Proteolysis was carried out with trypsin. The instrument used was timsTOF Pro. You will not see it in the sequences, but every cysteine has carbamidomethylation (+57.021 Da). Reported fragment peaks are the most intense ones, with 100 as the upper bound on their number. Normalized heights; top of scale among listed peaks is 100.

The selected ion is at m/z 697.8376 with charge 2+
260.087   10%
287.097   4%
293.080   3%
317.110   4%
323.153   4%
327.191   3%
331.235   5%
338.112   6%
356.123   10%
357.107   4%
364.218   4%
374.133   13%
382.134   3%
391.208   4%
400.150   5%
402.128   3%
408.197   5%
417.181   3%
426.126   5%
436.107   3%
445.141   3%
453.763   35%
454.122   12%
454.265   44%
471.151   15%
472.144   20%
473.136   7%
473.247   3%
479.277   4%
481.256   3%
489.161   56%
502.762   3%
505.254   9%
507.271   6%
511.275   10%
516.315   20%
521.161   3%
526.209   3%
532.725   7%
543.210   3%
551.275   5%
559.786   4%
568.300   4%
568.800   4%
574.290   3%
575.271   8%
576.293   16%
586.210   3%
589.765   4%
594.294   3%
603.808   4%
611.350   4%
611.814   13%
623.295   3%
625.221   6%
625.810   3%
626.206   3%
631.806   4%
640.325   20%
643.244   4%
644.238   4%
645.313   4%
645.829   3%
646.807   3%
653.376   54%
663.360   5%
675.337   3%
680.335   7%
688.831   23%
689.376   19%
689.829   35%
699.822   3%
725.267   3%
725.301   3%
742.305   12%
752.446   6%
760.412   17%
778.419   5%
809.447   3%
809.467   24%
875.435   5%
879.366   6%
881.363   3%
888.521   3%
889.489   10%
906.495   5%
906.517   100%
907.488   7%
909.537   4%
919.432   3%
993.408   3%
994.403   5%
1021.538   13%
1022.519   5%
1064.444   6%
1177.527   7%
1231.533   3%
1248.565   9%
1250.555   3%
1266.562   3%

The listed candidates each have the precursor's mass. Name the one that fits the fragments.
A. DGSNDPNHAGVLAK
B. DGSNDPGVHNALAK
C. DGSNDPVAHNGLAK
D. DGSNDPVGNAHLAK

Candidate B: DGSNDPGVHNALAK.

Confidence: 99%
Matched peaks: [(260.087, "b3"), (317.110, "internal SND"), (331.235, "y3"), (356.123, "b4-H2O"), (357.107, "b4-NH3"), (374.133, "b4"), (391.208, "internal PGVH"), (453.763, "y9 2+"), (471.151, "b5-H2O"), (489.161, "b5"), (502.762, "y10-NH3 2+"), (505.254, "internal PGVHN"), (511.275, "y10 2+"), (516.315, "y5"), (532.725, "b11 2+"), (559.786, "y11-NH3 2+"), (568.300, "y11 2+"), (568.800, "y11 2+ M+1"), (576.293, "internal PGVHNA"), (586.210, "b6"), (611.814, "y12 2+"), (625.221, "b7-H2O"), (626.206, "b7-NH3"), (631.806, "y13-NH3 2+"), (640.325, "y13 2+"), (653.376, "y6"), (688.831, "prec-H2O 2+"), (725.267, "b8-NH3"), (742.305, "b8"), (752.446, "y7"), (809.467, "y8"), (879.366, "b9"), (889.489, "y9-NH3"), (906.517, "y9"), (993.408, "b10"), (1021.538, "y10"), (1064.444, "b11"), (1177.527, "b12"), (1231.533, "b13-NH3"), (1248.565, "b13")]